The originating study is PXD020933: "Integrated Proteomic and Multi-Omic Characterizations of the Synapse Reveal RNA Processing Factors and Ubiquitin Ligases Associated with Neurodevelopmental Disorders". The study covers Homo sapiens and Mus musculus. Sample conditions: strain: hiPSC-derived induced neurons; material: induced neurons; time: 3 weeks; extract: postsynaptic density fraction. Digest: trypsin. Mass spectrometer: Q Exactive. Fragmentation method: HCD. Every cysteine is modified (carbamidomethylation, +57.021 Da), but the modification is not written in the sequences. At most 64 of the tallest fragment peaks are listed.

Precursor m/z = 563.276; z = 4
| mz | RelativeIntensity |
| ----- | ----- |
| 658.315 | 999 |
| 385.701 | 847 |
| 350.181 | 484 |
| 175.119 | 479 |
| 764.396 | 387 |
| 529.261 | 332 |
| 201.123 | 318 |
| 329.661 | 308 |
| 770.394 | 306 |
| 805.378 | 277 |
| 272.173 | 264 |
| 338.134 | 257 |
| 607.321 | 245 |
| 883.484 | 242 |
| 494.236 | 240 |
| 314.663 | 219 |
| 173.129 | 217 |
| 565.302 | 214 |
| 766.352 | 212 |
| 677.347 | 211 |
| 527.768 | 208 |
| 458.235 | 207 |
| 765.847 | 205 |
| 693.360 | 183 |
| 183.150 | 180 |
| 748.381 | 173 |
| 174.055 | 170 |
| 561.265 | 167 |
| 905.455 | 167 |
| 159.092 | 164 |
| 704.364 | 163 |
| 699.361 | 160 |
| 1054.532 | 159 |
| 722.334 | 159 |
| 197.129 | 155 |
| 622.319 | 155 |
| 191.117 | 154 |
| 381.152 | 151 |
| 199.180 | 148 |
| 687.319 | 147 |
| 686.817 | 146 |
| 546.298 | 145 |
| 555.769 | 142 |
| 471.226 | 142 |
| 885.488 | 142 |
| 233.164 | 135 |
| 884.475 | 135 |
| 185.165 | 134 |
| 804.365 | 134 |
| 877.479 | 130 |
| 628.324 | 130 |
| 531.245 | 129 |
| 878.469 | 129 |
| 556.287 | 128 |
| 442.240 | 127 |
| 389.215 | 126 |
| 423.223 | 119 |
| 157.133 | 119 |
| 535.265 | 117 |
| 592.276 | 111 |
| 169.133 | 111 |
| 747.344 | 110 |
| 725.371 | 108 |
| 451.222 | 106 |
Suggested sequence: GGHEIILSAFDNFKEVCGEK (fairly confident)
Chemical formula: C99H152N26O32S; Monoisotopic mass: 2249.0787 Da; Matched intensity: 14%; Cleavages seen: 8 of 19; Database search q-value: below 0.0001; Neutral mass: 2249.075 Da; Order not shown by the fragments: G1-E4, F10-D11, N12-E15, V16-K20
Annotation: [(592.276, "y5"), (555.769, "y9++"), (686.817, "y11++ +FD"), (722.334, "y12++ +A"), (765.847, "y13++ +S"), (381.152, "b4"), (494.236, "b5 +I"), (607.321, "b6 +I"), (878.469, "b9 +LSA"), (687.319, "y11++ iso1"), (766.352, "y13++ iso1")]